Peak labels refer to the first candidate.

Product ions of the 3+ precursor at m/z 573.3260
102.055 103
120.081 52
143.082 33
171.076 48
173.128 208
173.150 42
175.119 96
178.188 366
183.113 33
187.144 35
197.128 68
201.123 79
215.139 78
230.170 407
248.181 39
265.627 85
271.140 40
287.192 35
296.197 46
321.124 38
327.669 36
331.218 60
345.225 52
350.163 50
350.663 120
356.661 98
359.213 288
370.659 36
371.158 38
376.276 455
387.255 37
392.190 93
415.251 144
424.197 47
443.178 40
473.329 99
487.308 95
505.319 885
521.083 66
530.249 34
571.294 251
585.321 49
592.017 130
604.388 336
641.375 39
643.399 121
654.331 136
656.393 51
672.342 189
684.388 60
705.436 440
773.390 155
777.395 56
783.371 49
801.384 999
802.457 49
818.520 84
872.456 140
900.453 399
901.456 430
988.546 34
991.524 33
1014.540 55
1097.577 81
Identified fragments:
376.276 → y1 +K[+229.1629]
505.319 → y2 +E
604.388 → y3 +V
705.436 → y4 +T
818.520 → y5 +I
359.213 → b1 +[+229.1629]-E
571.294 → b3 +PD
672.342 → b4 +T
801.384 → b5 +E
900.453 → b6 +V
487.308 → y2-H2O
654.331 → b4-H2O
783.371 → b5-H2O
331.218 → a1
773.390 → a5
872.456 → a6
173.128 → int(TV-CO)
183.113 → int(TV-H2O)
187.144 → int(IT-CO)
197.128 → int(IT-H2O)
201.123 → int(TV)
215.139 → int(IT)
443.178 → int(PDTE)
102.055 → E immonium
230.170 → tag ion
901.456 → b6 iso1
Putative IDs: {"[+229.1629]-EPDTEVITVEK[+229.1629]": "99%"}
Error: +0.6 ppm
Bonds covered: 9 of 10
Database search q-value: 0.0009
Source protein: Bcl-2-like protein 13 (BCL2L13, Q9BXK5)
Position in protein: 359-369
Species: Homo sapiens
Precursor neutral mass: 1716.956 Da
Stretches of unproven order: P2-D3

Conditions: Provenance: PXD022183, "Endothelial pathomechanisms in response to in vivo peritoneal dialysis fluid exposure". The sample material stems from Homo sapiens. The peptides come from proteins digested with trypsin. MS instrument: Q Exactive | fragmentation: HCD.